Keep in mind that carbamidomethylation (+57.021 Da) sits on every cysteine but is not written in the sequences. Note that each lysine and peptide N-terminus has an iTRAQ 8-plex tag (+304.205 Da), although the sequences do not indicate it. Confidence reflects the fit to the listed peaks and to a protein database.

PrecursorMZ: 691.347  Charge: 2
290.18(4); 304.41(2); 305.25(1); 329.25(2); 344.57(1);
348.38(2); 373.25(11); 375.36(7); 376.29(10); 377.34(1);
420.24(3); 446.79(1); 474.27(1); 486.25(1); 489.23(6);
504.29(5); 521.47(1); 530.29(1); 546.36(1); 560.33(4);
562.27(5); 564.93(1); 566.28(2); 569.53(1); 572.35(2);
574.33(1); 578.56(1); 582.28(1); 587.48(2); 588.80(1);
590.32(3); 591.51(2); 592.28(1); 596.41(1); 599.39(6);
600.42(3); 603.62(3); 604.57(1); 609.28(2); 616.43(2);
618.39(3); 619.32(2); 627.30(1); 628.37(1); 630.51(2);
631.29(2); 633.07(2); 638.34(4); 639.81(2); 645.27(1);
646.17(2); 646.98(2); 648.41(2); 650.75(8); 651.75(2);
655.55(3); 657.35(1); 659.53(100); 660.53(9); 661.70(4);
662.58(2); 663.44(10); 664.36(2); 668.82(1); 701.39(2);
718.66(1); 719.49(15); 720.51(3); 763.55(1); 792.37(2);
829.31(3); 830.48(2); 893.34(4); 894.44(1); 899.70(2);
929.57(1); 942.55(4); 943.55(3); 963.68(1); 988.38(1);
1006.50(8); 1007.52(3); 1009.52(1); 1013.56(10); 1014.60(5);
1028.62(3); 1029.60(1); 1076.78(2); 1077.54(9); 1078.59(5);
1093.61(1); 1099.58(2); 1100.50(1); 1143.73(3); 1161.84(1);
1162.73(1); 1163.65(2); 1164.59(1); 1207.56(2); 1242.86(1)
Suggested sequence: ALTEPM[Oxidation]EDR (almost certain, 99%)
PTMs: oxidation on M6; Theoretical neutral mass: 1380.6862 Da; Explained intensity: 19%; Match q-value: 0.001
Annotated peaks: {"290.18": "y2+", "376.29": "b1+", "377.34": "b1+ iso1", "489.23": "b2+", "590.32": "b3+", "591.51": "b3+ iso1", "663.44": "y5+", "664.36": "y5+ iso1", "719.49": "b4+", "720.51": "b4+ iso1", "893.34": "y7+", "894.44": "y7+ iso1", "1006.50": "y8+", "1007.52": "y8+ iso1", "1207.56": "b8+"}

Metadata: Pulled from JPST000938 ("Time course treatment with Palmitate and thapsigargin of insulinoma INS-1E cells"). The sample material stems from Rattus rattus. Recorded for this sample: material: INS-1E insulinoma cells; strain: INS-1E. Proteolysis was carried out with trypsin. The instrument was LTQ Orbitrap Velos, and the fragmentation method was CID. Fragment m/z values are accurate only to about 0.5.